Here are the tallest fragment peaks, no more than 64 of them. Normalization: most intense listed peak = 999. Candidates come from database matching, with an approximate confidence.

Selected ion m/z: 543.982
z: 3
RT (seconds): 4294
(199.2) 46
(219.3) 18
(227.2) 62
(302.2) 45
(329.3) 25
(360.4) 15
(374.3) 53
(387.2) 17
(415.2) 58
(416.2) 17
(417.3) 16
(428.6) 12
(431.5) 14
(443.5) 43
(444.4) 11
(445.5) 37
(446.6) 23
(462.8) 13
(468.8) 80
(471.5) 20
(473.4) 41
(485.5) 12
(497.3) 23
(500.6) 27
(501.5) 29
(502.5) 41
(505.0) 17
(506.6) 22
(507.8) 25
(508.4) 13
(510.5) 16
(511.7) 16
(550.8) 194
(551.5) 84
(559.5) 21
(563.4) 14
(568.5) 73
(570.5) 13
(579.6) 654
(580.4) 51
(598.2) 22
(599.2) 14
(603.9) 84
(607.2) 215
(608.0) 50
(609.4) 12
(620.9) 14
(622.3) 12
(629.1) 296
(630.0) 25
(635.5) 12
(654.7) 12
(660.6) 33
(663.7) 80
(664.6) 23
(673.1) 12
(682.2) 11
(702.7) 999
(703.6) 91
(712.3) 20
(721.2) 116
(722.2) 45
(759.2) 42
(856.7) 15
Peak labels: a(2) 199.2, b(2) 227.2, b(3) 374.3, y(14)(3+) 468.8, b(4) 473.4, y(11)(2+) 550.8, y(12)(2+) 579.6, y(13)(2+) 629.1, y(14)(2+) 702.7, y(15)(2+) 759.2
Best hit: ILFVGPPGTGKTTVSR, probability 99%
Mods: none
Theoretical neutral mass: 1628.9250 Da
Explained intensity: 58%
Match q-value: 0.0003
Observed mass: 1628.924 Da
Residues the ladder does not order: P6-R16

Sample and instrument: Sample organism: Haloferax volcanii. The sample: material: cytoplasmic extract, nickel affinity eluate; extract: His6-tag co-affinity isolation, tryptic digest. Proteolysis was carried out with trypsin. The measurements used LTQ Orbitrap Velos as the mass spectrometer and CID for fragmentation. The fragment scans are low resolution (about ±0.5 m/z).